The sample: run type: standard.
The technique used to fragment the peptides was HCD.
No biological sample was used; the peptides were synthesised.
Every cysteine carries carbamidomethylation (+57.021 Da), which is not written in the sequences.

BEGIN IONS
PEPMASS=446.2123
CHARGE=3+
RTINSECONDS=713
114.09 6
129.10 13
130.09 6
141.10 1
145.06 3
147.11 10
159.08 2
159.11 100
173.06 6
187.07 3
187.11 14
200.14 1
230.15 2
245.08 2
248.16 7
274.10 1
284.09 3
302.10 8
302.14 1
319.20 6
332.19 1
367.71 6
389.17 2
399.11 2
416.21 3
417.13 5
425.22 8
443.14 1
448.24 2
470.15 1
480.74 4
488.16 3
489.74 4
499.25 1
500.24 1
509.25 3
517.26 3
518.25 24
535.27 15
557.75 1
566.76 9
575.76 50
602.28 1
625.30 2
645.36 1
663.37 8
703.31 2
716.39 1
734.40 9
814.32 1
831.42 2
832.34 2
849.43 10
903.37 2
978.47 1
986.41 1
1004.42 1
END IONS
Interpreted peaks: y1 +K (147.11), y2 +T (248.16), y3 +A (319.20), y4 +E (448.24), y5 +S (535.27), y6 +K (663.37), y6^2+ (332.19), y7 +A (734.40), y7^2+ (367.71), y8 +D (849.43), y8^2+ (425.22), y9 +E (978.47), y9^2+ (489.74), y10^2+ +G (518.25), y11^2+ +D (575.76), y12^2+ +V (625.30), b2 +SV (187.11), b3 +D (302.14), y1-H2O (129.10), y1-NH3 (130.09), y2-H2O (230.15), y5-H2O (517.26), y6-H2O (645.36), y7-H2O (716.39), y8-H2O (831.42), y8-H2O^2+ (416.21), y9-H2O^2+ (480.74), y10-H2O^2+ (509.25), y11-H2O^2+ (566.76), a2 (159.11), internal DG-CO (145.06), internal GE-CO (159.08), internal DG (173.06), internal GE (187.07), internal AK (200.14), internal ED (245.08), internal DGE-H2O (284.09), internal DGE (302.10), internal SEAT (389.17), internal DGED (417.13)
Matches:
  SVDGEDAKSEATK (0.99)
Modifications: none; Calculated monoisotopic mass: 1335.6154 Da; Cleavages seen: 12 of 12